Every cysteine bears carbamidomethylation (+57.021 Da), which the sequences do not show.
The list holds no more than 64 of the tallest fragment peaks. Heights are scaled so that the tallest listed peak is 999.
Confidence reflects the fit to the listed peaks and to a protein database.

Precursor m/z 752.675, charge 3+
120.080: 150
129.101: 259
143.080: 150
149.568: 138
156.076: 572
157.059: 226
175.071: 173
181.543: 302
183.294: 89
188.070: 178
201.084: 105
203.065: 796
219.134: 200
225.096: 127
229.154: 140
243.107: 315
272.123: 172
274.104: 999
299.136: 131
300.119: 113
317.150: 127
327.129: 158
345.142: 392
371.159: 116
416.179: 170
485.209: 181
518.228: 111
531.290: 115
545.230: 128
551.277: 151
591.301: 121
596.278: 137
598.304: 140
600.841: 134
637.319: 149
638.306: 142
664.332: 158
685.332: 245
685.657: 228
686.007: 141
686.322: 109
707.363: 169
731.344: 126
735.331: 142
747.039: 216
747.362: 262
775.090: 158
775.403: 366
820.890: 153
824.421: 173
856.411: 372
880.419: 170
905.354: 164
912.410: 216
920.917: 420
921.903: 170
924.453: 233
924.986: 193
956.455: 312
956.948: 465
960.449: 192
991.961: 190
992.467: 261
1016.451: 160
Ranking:
1. SDAAAEAM[Oxidation]GKFKQCFLNQSH | high
Formula: C95H146N28O32S2
Calculated monoisotopic mass: 2255.0099 Da
Intensity explained: 54%
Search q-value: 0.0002
Protein: Mammaglobin-B (SCGB2A1, O75556)
Protein positions: 52-71
Stretches of unproven order: S1-D2, G9-F15, N17-Q18
Fragment assignments: 120.080 = Imm-F, 156.076 = y1, 175.071 = a2, 203.065 = b2, 225.096 = y2-H2O, 243.107 = y2, 272.123 = internal-AAE, 274.104 = b3, 327.129 = b4-H2O, 345.142 = b4, 416.179 = b5, 485.209 = y4, 545.230 = b6, 598.304 = y5, 731.344 = precursor-CH4SO 3+, 747.362 = y12 2+, 820.890 = y13 2+, 856.411 = y14 2+, 912.410 = y15-NH3 2+, 920.917 = y15 2+, 924.453 = y16-CH4SO 2+, 956.455 = y16 2+, 956.948 = y16 2+ M+1, 991.961 = y17 2+, 992.467 = y17 2+ M+1

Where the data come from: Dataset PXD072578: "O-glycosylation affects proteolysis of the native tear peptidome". Derived from Homo sapiens. Sample details: material: tear fluid; extract: endogenous peptides (10 kDa filtrate). Note that the peptides were measured with no protease digestion. These are HCD spectra acquired on Orbitrap Eclipse.